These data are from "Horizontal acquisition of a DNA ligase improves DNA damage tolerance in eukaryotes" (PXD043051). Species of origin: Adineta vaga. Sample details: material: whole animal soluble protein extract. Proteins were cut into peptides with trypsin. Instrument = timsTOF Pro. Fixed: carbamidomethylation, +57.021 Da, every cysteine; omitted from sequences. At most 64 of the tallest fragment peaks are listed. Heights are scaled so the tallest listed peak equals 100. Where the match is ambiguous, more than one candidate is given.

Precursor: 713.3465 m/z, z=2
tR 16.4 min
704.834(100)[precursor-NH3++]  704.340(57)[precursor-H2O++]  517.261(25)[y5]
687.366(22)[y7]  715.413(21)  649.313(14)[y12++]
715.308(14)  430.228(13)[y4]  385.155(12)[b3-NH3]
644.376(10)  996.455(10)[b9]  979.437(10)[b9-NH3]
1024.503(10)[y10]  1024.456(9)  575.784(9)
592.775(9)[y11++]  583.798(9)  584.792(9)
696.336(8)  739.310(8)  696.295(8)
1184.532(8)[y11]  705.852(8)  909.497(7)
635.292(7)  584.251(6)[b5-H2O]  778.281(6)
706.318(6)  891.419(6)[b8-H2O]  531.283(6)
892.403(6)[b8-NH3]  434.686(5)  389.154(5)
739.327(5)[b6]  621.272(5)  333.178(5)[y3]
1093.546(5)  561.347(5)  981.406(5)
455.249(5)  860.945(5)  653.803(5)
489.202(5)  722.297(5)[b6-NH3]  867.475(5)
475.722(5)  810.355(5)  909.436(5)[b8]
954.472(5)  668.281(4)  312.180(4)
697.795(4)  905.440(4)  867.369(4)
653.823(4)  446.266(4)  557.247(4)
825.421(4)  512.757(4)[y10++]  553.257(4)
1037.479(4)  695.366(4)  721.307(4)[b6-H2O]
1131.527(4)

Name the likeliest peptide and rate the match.
* QLCAEHGISPEGK: confident, 99%

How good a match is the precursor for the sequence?
The error is +4.6 ppm, given a calculated m/z of 713.3432.

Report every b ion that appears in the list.
b6, b8 and b9.

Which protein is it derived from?
Tubulin gamma chain (XAT740_LOCUS27147, A0A815BBH7, Adineta ricciae), residues 24 to 36 (not unique: other genes encoding it, 9).